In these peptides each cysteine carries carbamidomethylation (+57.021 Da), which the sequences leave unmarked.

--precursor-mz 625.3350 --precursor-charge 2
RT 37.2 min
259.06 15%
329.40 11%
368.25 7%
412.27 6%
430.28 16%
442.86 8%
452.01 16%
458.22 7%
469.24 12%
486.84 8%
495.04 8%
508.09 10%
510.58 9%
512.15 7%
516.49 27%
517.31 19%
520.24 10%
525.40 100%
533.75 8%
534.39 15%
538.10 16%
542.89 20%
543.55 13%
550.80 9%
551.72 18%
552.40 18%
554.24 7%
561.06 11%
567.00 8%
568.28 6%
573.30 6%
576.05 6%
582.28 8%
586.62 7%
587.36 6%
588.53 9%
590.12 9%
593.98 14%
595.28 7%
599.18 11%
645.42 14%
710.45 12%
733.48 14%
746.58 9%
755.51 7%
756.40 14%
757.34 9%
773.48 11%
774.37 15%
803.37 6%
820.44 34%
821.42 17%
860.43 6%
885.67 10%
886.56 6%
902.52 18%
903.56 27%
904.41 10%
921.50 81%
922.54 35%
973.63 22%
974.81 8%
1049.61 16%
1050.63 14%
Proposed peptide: SLKTSKTNLEE, 0.99
Modified residues: none; Formula: C52H92N14O21; Mass error: -0.6 ppm; Cleavages seen: 8 of 10; Measured neutral mass: 1248.655 Da; Order not shown by the fragments: S1-L2
Explained peaks: b3 at 329.40, b4-H2O at 412.27, b4 at 430.28, y9^2 at 525.40, y5-H2O at 587.36, b6 at 645.42, y6 at 733.48, b7 at 746.58, y7-NH3 at 803.37, y7 at 820.44, y7 13C at 821.42, b8 at 860.43, y8 at 921.50, y8 13C at 922.54, b9 at 973.63, b9 13C at 974.81, y9 at 1049.61

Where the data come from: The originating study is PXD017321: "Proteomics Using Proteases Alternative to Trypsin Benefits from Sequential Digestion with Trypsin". Sample species: Schizosaccharomyces pombe OY26. Measured on LTQ Orbitrap Elite (CID). Fragments were measured at unit resolution, so match them within 0.5 m/z.